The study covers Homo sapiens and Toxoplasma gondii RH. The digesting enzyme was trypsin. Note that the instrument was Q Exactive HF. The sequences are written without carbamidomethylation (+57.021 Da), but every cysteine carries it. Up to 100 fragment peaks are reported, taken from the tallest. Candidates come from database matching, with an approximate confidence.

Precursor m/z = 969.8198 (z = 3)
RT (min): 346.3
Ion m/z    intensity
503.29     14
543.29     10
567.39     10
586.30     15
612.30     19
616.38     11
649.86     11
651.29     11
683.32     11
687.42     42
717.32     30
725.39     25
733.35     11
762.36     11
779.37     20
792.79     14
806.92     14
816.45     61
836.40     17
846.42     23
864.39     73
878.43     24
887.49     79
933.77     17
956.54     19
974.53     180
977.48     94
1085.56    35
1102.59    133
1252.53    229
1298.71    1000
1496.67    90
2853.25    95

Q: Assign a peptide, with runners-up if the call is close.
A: LMGHFMFLCDPFIPVQSAEALSAVAR (prob. 0.99)

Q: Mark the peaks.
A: {"y5": 503.29, "y11-NH3^2+": 543.29, "PVQSAE internal": 612.30, "y6": 616.38, "y13^2+": 649.86, "y7": 687.42, "b6": 717.32, "y8": 816.45, "b7": 864.39, "y9": 887.49, "y10": 974.53, "b8": 977.48, "y11-NH3": 1085.56, "y11": 1102.59, "b10": 1252.53, "y13": 1298.71, "b12": 1496.67}

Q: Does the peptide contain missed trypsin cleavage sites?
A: No, none.